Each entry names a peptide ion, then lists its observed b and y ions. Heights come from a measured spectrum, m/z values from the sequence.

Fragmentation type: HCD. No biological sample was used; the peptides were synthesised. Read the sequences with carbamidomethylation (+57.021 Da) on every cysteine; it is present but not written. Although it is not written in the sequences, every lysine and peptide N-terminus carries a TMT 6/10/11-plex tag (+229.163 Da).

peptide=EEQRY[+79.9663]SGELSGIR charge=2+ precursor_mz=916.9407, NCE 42
m/z=175.12 y=100 assignment=y1; m/z=288.20 y=7 assignment=y2; m/z=345.22 y=19 assignment=y3; m/z=359.21 y=37 assignment=b1; m/z=432.26 y=21 assignment=y4; m/z=488.26 y=27 assignment=b2;
m/z=545.34 y=34 assignment=y5; m/z=551.74 y=2 assignment=b6++; m/z=580.25 y=2 assignment=b7++; m/z=609.29 y=1 assignment=y10++; m/z=616.31 y=14 assignment=b3; m/z=644.77 y=13 assignment=b8++;
m/z=674.38 y=5 assignment=y6; m/z=701.32 y=4 assignment=b9++; m/z=731.40 y=10 assignment=y7; m/z=737.84 y=2 assignment=y12++; m/z=744.83 y=3 assignment=b10++; m/z=772.42 y=5 assignment=b4;
m/z=773.34 y=3 assignment=b11++; m/z=818.44 y=13 assignment=y8; m/z=829.88 y=4 assignment=b12++; m/z=1061.47 y=5 assignment=y9; m/z=1159.50 y=2 assignment=b7; m/z=1288.54 y=6 assignment=b8;
m/z=1488.66 y=2 assignment=b10; m/z=1545.68 y=3 assignment=b11; m/z=1658.76 y=2 assignment=b12

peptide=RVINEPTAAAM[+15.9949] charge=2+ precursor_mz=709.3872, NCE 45
m/z=166.05 y=92 assignment=y1; m/z=237.09 y=36 assignment=y2; m/z=386.27 y=27 assignment=b1; m/z=421.26 y=82 assignment=b5++; m/z=469.78 y=100 assignment=b6++; m/z=485.34 y=9 assignment=b2;
m/z=520.31 y=75 assignment=b7++; m/z=555.83 y=42 assignment=b8++; m/z=591.35 y=11 assignment=b9++; m/z=598.42 y=10 assignment=b3; m/z=712.47 y=20 assignment=b4; m/z=841.51 y=38 assignment=b5;
m/z=1039.61 y=11 assignment=b7

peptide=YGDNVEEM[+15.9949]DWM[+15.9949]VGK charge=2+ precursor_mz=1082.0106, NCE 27
m/z=376.28 y=17 assignment=y1; m/z=393.23 y=22 assignment=b1; m/z=433.30 y=52 assignment=y2; m/z=450.26 y=5 assignment=b2; m/z=532.37 y=24 assignment=y3; m/z=564.27 y=3 assignment=y7++;
m/z=565.28 y=100 assignment=b3; m/z=679.32 y=7 assignment=b4; m/z=679.40 y=6 assignment=y4; m/z=778.39 y=17 assignment=b5; m/z=865.48 y=43 assignment=y5; m/z=907.44 y=21 assignment=b6;
m/z=980.51 y=5 assignment=y6; m/z=1036.48 y=20 assignment=b7; m/z=1127.54 y=5 assignment=y7; m/z=1183.51 y=4 assignment=b8; m/z=1256.59 y=4 assignment=y8; m/z=1298.54 y=24 assignment=b9;
m/z=1385.63 y=3 assignment=y9; m/z=1484.62 y=3 assignment=b10; m/z=1598.74 y=7 assignment=y11; m/z=1631.66 y=2 assignment=b11

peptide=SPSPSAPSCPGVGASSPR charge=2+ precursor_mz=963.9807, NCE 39
m/z=175.12 y=6 assignment=y1; m/z=272.17 y=19 assignment=y2; m/z=317.20 y=100 assignment=b1; m/z=359.20 y=7 assignment=y3; m/z=446.24 y=4 assignment=y4; m/z=501.29 y=34 assignment=b3;
m/z=517.27 y=3 assignment=y5; m/z=574.29 y=15 assignment=y6; m/z=586.28 y=4 assignment=y12++; m/z=621.80 y=3 assignment=y13++; m/z=685.37 y=26 assignment=b5; m/z=713.84 y=6 assignment=y15++;
m/z=730.38 y=5 assignment=y8; m/z=756.41 y=33 assignment=b6; m/z=827.44 y=44 assignment=y9; m/z=940.49 y=6 assignment=b8; m/z=987.47 y=10 assignment=y10; m/z=1074.50 y=6 assignment=y11;
m/z=1100.52 y=12 assignment=b9; m/z=1171.55 y=73 assignment=y12; m/z=1242.59 y=19 assignment=y13; m/z=1254.60 y=4 assignment=b11; m/z=1329.62 y=10 assignment=y14; m/z=1353.67 y=4 assignment=b12;
m/z=1426.67 y=38 assignment=y15; m/z=1513.71 y=6 assignment=y16; m/z=1610.76 y=32 assignment=y17

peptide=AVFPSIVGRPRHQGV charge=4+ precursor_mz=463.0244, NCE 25
m/z=301.21 y=7 assignment=b1; m/z=335.86 y=1 assignment=y9+++; m/z=373.56 y=3 assignment=y10+++; m/z=400.28 y=98 assignment=b2; m/z=434.92 y=92 assignment=y12+++; m/z=453.75 y=16 assignment=y8++;
m/z=483.94 y=4 assignment=y13+++; m/z=503.29 y=54 assignment=y9++; m/z=516.31 y=3 assignment=b12+++; m/z=547.34 y=91 assignment=b3; m/z=559.00 y=2 assignment=b13+++; m/z=559.83 y=46 assignment=y10++;
m/z=578.00 y=5 assignment=b14+++; m/z=603.35 y=88 assignment=y11++; m/z=651.87 y=100 assignment=y12++; m/z=693.38 y=1 assignment=y6; m/z=731.43 y=9 assignment=b5; m/z=844.51 y=2 assignment=b6

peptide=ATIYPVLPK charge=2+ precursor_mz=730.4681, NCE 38
m/z=301.21 y=19 assignment=b1; m/z=376.28 y=12 assignment=y1; m/z=402.26 y=39 assignment=b2; m/z=473.33 y=100 assignment=y2; m/z=515.34 y=42 assignment=b3; m/z=586.41 y=17 assignment=y3;
m/z=678.40 y=35 assignment=b4; m/z=685.48 y=2 assignment=y4; m/z=775.46 y=3 assignment=b5; m/z=782.53 y=23 assignment=y5; m/z=874.52 y=10 assignment=b6; m/z=945.60 y=7 assignment=y6;
m/z=987.61 y=7 assignment=b7; m/z=1058.68 y=1 assignment=y7; m/z=1159.73 y=1 assignment=y8

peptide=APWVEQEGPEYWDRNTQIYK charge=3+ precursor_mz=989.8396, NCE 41
m/z=301.21 y=100 assignment=b1; m/z=376.28 y=51 assignment=y1; m/z=398.26 y=13 assignment=b2; m/z=539.34 y=43 assignment=y2; m/z=576.34 y=25 assignment=y7++; m/z=584.34 y=29 assignment=b3;
m/z=652.42 y=15 assignment=y3; m/z=683.41 y=22 assignment=b4; m/z=780.48 y=6 assignment=y4; m/z=808.43 y=6 assignment=y10++; m/z=812.45 y=12 assignment=b5; m/z=881.53 y=9 assignment=y5;
m/z=921.47 y=6 assignment=y12++; m/z=940.51 y=6 assignment=b6; m/z=949.98 y=9 assignment=y13++; m/z=995.57 y=10 assignment=y6; m/z=1069.55 y=7 assignment=b7; m/z=1126.57 y=5 assignment=b8;
m/z=1151.67 y=8 assignment=y7; m/z=1334.16 y=3 assignment=y19++

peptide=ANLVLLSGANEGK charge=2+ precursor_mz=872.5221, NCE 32
m/z=301.21 y=26 assignment=b1; m/z=376.28 y=15 assignment=y1; m/z=415.25 y=37 assignment=b2; m/z=433.30 y=48 assignment=y2; m/z=528.33 y=70 assignment=b3; m/z=562.34 y=13 assignment=y3;
m/z=627.40 y=100 assignment=b4; m/z=676.38 y=20 assignment=y4; m/z=740.49 y=81 assignment=b5; m/z=747.42 y=13 assignment=y5; m/z=804.44 y=45 assignment=y6; m/z=853.57 y=52 assignment=b6;
m/z=891.47 y=82 assignment=y7; m/z=940.60 y=24 assignment=b7; m/z=997.62 y=6 assignment=b8; m/z=1004.56 y=55 assignment=y8; m/z=1068.66 y=9 assignment=b9; m/z=1117.64 y=62 assignment=y9;
m/z=1182.70 y=5 assignment=b10; m/z=1216.71 y=27 assignment=y10; m/z=1311.75 y=10 assignment=b11; m/z=1329.79 y=7 assignment=y11; m/z=1368.77 y=3 assignment=b12; m/z=1443.84 y=12 assignment=y12

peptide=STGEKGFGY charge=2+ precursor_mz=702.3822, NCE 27
m/z=317.20 y=39 assignment=b1; m/z=418.25 y=23 assignment=b2; m/z=475.27 y=7 assignment=b3; m/z=481.29 y=42 assignment=b5++; m/z=509.80 y=31 assignment=b6++; m/z=583.33 y=100 assignment=b7++;
m/z=604.31 y=46 assignment=b4; m/z=611.85 y=77 assignment=b8++; m/z=800.45 y=48 assignment=y5; m/z=929.49 y=8 assignment=y6; m/z=986.51 y=32 assignment=y7; m/z=1087.56 y=50 assignment=y8

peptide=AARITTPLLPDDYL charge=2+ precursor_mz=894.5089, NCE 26
m/z=295.17 y=3 assignment=y2; m/z=301.21 y=2 assignment=b1; m/z=527.33 y=6 assignment=b8++; m/z=528.35 y=1 assignment=b3; m/z=583.88 y=45 assignment=b9++; m/z=622.27 y=62 assignment=y5;
m/z=632.40 y=5 assignment=b10++; m/z=641.43 y=1 assignment=b4; m/z=689.92 y=39 assignment=b11++; m/z=735.36 y=8 assignment=y6; m/z=742.48 y=3 assignment=b5; m/z=747.43 y=100 assignment=b12++;
m/z=828.96 y=44 assignment=b13++; m/z=843.52 y=11 assignment=b6; m/z=945.49 y=7 assignment=y8; m/z=1046.54 y=1 assignment=y9; m/z=1053.66 y=8 assignment=b8; m/z=1166.75 y=48 assignment=b9;
m/z=1493.85 y=2 assignment=b12